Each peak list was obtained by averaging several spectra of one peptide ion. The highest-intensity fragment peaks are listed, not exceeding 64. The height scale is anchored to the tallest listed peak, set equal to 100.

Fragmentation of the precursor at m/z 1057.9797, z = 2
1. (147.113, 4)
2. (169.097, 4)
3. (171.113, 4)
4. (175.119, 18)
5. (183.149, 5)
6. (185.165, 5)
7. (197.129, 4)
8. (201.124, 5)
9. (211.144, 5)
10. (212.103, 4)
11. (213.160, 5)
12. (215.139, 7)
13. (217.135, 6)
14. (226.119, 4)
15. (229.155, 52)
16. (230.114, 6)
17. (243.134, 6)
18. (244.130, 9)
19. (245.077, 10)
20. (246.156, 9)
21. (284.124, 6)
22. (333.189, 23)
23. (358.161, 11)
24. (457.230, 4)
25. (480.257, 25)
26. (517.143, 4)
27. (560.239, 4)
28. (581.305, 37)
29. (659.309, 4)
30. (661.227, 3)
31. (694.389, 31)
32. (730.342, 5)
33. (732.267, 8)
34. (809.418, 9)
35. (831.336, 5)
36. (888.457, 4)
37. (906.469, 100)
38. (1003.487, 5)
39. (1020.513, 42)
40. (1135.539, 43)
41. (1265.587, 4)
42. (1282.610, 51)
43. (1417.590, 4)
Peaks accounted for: y1 +R 175.119, y2 +A 246.156, y3 +S 333.189, y4 +F 480.257, y5 +T 581.305, y6 +L 694.389, y7 +D 809.418, y8 +P 906.469, y9 +N 1020.513, y10 +D 1135.539, y11 +F 1282.610, b5 560.239, b6 +V 659.309, b7 +A 730.342, y8-H2O 888.457, y9-NH3 1003.487, y11-NH3 1265.587, int(VA) 171.113, int(LV-CO) 185.165, int(LT-H2O) 197.129, int(NP) 212.103, int(LV) 213.160, int(LT) 215.139, int(EL) 243.134, int(DE) 245.077, int(DEL) 358.161, int(DELV) 457.230
Peptide matches: {"VCDELVACFDNPDLTFSAR": "very strong"}
Modifications: none
Calculated mass: 2113.9449 Da
Share of listed intensity explained: 78%
Protein match: Glutamate--cysteine ligase (gshA, P0A6W9)
Taxon: Escherichia coli

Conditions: Source organism: Escherichia coli. The experiment used HCD for fragmentation.